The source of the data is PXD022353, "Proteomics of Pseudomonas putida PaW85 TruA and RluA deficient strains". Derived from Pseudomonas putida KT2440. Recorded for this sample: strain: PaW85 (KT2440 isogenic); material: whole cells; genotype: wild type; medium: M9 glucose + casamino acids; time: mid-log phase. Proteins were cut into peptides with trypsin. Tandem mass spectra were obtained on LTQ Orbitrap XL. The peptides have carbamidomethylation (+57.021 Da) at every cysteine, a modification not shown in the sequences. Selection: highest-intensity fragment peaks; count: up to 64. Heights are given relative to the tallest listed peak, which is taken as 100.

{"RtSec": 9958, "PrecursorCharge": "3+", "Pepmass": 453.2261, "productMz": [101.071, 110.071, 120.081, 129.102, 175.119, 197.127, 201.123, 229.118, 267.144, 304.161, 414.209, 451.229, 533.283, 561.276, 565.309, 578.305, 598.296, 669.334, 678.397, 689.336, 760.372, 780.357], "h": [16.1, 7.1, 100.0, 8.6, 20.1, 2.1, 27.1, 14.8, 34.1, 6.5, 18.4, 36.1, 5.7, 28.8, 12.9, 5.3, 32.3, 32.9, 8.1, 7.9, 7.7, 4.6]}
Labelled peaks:
  175.12 y1
  304.16 y2
  451.23 y3
  598.30 y4
  669.33 y5
  414.21 b4
  561.28 b5
  689.34 b6
  760.37 b7
  533.28 a5
  101.07 Q immonium
  120.08 F immonium
Candidate sequences:
1. ARDAFQAFFER (confidence 0.99)
Modified residues: none | Calculated mass: 1356.6575 Da | Mass error: -0.7 ppm | Explained intensity: 71% | Protein: Phosphoribosylformylglycinamidine synthase (purL, Q88P16) | Species: Pseudomonas putida | Order not shown by the fragments: A1-A4